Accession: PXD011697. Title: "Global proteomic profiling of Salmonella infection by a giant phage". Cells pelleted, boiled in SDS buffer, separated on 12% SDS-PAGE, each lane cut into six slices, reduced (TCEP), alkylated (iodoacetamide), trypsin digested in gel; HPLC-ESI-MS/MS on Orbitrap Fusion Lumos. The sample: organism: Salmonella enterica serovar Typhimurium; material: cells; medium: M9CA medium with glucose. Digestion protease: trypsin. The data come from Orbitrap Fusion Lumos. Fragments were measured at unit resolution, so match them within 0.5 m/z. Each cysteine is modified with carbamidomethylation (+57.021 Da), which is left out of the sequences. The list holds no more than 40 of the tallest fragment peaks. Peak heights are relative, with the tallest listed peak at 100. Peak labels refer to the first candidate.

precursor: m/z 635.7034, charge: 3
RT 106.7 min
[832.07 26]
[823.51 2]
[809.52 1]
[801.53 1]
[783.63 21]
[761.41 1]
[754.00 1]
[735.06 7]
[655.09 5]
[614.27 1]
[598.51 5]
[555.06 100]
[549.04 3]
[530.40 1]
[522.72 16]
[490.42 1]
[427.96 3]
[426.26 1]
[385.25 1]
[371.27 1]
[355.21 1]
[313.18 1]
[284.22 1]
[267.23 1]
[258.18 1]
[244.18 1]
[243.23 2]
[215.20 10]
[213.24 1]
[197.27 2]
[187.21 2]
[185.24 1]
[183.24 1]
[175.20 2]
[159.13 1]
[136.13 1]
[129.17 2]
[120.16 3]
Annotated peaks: 555.06 is y14³⁺, 832.07 is y14²⁺, 783.63 is y13²⁺, 522.72 is y13³⁺, 215.20 is a2, 735.06 is y12²⁺, 655.09 is y11²⁺, 598.51 is y10²⁺, 427.96 is y7²⁺, 549.04 is y9²⁺, 243.23 is b2
Leading candidate: EIPPCIVIESILRPLR (0.99)
Theoretical neutral mass: 1904.0917 Da
Precursor error: -1.8 ppm
Explained intensity: 84%
Bond coverage: 7 of 15
Order not fixed by the main ion series: E1-I2, I8-E9, S10-R16